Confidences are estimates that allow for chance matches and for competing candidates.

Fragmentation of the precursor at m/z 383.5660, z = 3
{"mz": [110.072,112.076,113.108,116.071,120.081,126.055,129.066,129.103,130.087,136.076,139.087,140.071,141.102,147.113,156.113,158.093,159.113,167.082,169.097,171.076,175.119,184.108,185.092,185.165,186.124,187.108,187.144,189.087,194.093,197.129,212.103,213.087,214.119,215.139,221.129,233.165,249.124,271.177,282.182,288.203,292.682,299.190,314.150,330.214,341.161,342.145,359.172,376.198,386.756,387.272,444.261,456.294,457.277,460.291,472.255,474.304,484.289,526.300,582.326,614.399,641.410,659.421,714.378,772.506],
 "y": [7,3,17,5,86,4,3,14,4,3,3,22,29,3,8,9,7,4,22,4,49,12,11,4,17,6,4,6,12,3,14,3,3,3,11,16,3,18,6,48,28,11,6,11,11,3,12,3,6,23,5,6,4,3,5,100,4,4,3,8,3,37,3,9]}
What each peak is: [(175.119, "y1 +R"), (288.203, "y2 +I"), (387.272, "y3 +V"), (474.304, "y4 +S"), (659.421, "y5 +K[Carbamidomethyl]"), (330.214, "y5²⁺"), (772.506, "y6 +I"), (386.756, "y6²⁺"), (460.291, "y7²⁺ +F"), (158.093, "y1-NH3"), (271.177, "y2-NH3"), (456.294, "y4-H2O"), (457.277, "y4-NH3"), (641.410, "y5-H2O"), (212.103, "b2-H2O"), (213.087, "b2-NH3"), (359.172, "b3-H2O"), (472.255, "b4-H2O"), (159.113, "SV-CO internal"), (169.097, "SV-H2O internal"), (187.108, "SV internal"), (221.129, "TF-CO internal"), (249.124, "TF internal"), (120.081, "imm F")]
Top candidate: QTFIK[Carbamidomethyl]SVIR
Probability: 90%
Elemental formula: C52H89N15O14; Theoretical neutral mass: 1147.6713 Da; Error: +4.2 ppm; Matched intensity: 61%; Backbone bonds with an ion: 7 of 8; Protein: Chitinase-like protein 4 (Chil4, Q91Z98); Position in protein: 117-125; Species: Mus musculus; Neutral mass: 1147.676 Da

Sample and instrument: Taxonomy: Mus musculus. Proteomic comparison of isolated lung alveolar type 2 cells from postnatal day 21 mice. Mice carry the surfactant protein C I73T knock-in mutation, with or without AT2-specific Emc3 deletion, and are compared with controls. The aim is to see how Emc3 loss changes the proteome altered by the mutation. Cleavage enzyme: trypsin. Which instrument and fragmentation? Q Exactive HF and HCD.